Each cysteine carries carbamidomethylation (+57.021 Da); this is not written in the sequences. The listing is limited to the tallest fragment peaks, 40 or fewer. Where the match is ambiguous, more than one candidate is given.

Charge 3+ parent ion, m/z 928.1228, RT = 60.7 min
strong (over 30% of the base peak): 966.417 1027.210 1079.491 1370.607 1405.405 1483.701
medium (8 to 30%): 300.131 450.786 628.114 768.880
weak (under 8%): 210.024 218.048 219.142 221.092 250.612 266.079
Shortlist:
1) NGQVSAVTTDNVILSGFIDQNEGEFK (prob. 0.60)
2) anything else (prob. 0.40)
Matched peaks:
b3 300.13
y8 966.42
y9 1079.49
y12 1370.61
y13 1483.70

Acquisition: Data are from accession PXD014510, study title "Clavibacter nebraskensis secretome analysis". Organism of origin: Clavibacter nebraskensis NCPPB 2581. Proteins were digested with trypsin. Note that the instrument was Q Exactive.